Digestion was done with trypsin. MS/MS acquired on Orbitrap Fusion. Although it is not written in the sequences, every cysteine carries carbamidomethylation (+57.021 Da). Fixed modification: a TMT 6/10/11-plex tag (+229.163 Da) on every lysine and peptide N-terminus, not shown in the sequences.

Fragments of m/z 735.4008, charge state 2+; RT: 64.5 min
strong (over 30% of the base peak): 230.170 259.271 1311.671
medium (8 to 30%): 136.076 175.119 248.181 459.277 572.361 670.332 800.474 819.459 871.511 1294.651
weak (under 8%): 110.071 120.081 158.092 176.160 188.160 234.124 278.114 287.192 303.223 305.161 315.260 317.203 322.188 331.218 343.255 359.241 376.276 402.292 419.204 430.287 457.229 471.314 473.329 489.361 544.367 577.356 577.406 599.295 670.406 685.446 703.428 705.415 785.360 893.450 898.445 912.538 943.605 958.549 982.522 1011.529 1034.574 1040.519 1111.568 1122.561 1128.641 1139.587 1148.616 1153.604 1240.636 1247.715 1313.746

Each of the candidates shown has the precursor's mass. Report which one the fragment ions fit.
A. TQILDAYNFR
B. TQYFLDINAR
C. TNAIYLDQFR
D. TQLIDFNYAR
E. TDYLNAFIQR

Best fit: A

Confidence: high
Fragment ions: 175.119 is y1; 322.188 is y2; 599.295 is y4; 670.332 is y5; 785.360 is y6; 898.445 is y7; 1011.529 is y8; 1139.587 is y9; 331.218 is b1; 459.277 is b2; 572.361 is b3; 685.446 is b4; 800.474 is b5; 871.511 is b6; 1034.574 is b7; 1148.616 is b8; 158.092 is y1-NH3; 305.161 is y2-NH3; 419.204 is y3-NH3; 1122.561 is y9-NH3; 303.223 is a1; 544.367 is a3; 120.081 is imm(F); 136.076 is imm(Y); 230.170 is cleaved tag
Likely co-fragmented peptide: SLFQNYEALR, 2+, precursor 735.40. Ions: 359.241 is y3; 430.287 is b2; 577.356 is b3; 705.415 is b4; 819.459 is b5; 893.450 is y7; 982.522 is b6; 1040.519 is y8; 1111.568 is b7; 1153.604 is y9